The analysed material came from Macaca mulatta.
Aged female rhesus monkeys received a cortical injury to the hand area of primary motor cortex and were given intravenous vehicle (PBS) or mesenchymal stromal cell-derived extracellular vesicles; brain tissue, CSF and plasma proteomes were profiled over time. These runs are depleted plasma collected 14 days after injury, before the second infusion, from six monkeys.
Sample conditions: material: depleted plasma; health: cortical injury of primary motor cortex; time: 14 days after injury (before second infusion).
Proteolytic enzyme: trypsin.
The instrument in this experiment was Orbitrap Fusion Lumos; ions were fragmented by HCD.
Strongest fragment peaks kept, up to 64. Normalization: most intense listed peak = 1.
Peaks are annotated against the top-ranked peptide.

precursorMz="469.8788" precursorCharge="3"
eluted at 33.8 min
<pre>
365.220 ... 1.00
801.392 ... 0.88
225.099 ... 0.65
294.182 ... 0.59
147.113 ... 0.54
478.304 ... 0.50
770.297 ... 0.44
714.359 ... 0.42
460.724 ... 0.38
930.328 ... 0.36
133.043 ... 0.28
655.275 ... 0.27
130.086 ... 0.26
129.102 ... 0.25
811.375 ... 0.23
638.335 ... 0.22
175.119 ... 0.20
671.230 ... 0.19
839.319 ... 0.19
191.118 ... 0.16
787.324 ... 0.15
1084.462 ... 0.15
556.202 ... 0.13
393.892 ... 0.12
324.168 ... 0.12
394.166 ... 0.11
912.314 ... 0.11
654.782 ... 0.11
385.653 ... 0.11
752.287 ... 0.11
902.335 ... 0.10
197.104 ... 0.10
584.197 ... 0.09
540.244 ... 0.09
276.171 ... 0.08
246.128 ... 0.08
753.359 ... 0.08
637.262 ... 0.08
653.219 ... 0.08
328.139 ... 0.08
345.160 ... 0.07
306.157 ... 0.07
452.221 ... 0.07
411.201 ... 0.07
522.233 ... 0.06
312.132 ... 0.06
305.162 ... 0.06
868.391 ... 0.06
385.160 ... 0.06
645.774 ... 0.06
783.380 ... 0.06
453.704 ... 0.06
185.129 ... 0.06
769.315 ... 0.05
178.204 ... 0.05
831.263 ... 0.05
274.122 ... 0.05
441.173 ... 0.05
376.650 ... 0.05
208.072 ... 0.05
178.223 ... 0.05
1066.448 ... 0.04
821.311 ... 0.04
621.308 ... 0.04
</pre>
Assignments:
- 147.113: y1
- 294.182: y2
- 365.220: y3
- 478.304: y4
- 638.335: y5
- 753.359: y6
- 868.391: y7
- 1084.462: y9
- 654.782: y11(2+)
- 324.168: b3
- 411.201: b4
- 540.244: b5
- 655.275: b6
- 328.139: b6(2+)
- 770.297: b7
- 385.653: b7(2+)
- 930.328: b8
- 129.102: y1-18
- 130.086: y1-17
- 276.171: y2-18
- 621.308: y5-17
- 1066.448: y9-18
- 645.774: y11-18(2+)
- 306.157: b3-18
- 522.233: b5-18
- 637.262: b6-18
- 752.287: b7-18
- 376.650: b7-18(2+)
- 912.314: b8-18
- 902.335: a8
- 185.129: int. IA
- 197.104: int. SH-28
- 225.099: int. SH
- 246.128: int. C[Carbamidomethyl]I-28
- 274.122: int. C[Carbamidomethyl]I
- 312.132: int. SHS
- 345.160: int. C[Carbamidomethyl]IA
- 441.173: int. SHSE
- 133.043: C(cam) immonium
Putative peptide: VSHSEDDC[Carbamidomethyl]IAFK
Assignment confidence: 99%
Not ruled out: none in contention
Modifications: carbamidomethylation on C8; Formula: C59H90N16O22S; Theoretical neutral mass: 1406.6136 Da; Bonds covered: 10 of 11; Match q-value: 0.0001; Observed mass: 1406.615 Da; Order taken from the database: S2-H3